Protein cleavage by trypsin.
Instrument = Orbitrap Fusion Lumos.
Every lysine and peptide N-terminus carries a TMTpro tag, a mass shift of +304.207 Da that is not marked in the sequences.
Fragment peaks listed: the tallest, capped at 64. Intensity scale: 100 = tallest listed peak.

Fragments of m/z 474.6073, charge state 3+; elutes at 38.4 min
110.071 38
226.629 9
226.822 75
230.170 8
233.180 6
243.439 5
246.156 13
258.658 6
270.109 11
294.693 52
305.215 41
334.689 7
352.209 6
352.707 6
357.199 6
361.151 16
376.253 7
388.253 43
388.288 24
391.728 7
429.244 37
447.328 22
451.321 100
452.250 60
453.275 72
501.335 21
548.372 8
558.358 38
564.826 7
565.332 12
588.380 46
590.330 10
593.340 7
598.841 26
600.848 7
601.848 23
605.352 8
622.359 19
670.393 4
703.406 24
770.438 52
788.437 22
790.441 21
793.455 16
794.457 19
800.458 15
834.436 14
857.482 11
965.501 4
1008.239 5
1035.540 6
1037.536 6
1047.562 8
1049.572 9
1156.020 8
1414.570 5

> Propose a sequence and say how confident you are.
M(ox)IGPDHK
Confidence: firm, 99%

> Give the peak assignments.
451.321: y1+
453.275: parent-CH4SO+++
452.250: b1+
294.693: y2++
770.438: b5-CH4SO+
588.380: y2+
305.215: intact tag
558.358: b3-CH4SO+
110.071: imm H
429.244: y5++
703.406: y3+
501.335: b2-CH4SO+
622.359: b3+
800.458: y4+
834.436: b5+
565.332: b2+
270.109: internal-GPD
857.482: y5+
391.728: y4-H2O++
352.209: y3++

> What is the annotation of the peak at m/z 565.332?
What appears at m/z 565.332 is b2+, namely the first 2 residues (MI), charge 1+.